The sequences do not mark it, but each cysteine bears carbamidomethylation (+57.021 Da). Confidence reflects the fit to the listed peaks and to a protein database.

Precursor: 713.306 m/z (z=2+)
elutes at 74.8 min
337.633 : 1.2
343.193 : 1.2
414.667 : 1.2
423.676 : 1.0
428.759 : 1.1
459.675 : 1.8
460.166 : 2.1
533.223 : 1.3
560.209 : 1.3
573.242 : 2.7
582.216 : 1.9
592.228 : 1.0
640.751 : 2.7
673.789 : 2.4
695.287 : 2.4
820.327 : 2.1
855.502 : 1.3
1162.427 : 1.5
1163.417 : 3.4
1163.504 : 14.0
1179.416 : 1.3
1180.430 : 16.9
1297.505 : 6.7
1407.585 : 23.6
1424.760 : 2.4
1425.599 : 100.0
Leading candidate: FDGGAFLGDFDVK plus a calcium ion in place of two protons (+37.947 Da), site not determined
Confidence: 35%
Runners-up: another sequence or form 65%
Fragment ions: p at 1425.599; b11 at 1180.430; y11 at 1163.504; y11-H2O^2 at 573.242; b11-H2O at 1162.427; y3-H2O at 343.193

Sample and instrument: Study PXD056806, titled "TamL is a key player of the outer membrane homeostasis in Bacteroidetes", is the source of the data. Organism: Flavobacterium johnsoniae. Recorded for this sample: medium: CYE medium. The proteins underwent trypsin digestion. The instrument was timsTOF Pro.